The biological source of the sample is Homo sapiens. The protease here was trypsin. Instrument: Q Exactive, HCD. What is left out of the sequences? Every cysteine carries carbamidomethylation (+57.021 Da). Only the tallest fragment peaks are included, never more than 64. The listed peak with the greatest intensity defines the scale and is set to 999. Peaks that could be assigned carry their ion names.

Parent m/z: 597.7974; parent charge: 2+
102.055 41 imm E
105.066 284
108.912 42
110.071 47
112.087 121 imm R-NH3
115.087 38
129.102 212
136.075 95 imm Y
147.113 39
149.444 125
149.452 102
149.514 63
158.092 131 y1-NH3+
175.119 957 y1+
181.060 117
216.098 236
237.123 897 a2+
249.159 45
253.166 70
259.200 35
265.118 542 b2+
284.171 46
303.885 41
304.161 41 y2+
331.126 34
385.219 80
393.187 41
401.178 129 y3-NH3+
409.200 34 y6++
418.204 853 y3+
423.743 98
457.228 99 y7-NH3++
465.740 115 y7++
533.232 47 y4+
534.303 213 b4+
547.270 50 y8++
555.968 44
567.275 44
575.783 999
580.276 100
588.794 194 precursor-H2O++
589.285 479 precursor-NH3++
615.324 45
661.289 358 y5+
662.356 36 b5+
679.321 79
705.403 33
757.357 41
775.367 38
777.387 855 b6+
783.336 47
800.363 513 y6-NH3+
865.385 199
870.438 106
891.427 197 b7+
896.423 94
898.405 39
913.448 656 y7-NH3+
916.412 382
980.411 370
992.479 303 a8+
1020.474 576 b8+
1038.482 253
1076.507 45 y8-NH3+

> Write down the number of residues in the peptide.
It has 9 residues.

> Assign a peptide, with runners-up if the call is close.
1) TYIRQDNER	99%